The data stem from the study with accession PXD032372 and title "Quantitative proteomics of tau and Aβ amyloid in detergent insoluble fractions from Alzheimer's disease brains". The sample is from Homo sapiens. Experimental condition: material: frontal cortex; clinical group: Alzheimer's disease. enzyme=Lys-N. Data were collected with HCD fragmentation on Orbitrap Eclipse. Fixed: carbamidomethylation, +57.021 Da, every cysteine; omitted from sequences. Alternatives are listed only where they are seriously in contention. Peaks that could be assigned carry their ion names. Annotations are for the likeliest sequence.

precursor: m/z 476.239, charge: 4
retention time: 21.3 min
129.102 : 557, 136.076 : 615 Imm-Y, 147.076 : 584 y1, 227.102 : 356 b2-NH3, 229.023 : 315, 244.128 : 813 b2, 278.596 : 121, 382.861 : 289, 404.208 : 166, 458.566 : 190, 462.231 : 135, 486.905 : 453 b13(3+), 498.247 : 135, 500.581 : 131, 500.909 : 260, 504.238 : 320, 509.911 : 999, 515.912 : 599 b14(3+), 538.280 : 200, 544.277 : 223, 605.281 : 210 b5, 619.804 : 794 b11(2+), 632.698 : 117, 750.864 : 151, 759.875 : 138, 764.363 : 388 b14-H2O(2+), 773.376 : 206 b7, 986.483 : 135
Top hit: KDSHHPARTAHYGSLPQ
Conf.: 90%
Modifications: none | Elemental formula: C82H124N28O25 | Theoretical neutral mass: 1900.9292 Da | Protein match: Myelin basic protein (MBP, P02686) | Location: 192-208 | Neutral mass: 1900.927 Da | Order not fixed by the main ion series: K1-D2, S3-H5, P6-A7, R8-H11, Y12-G13, L15-P16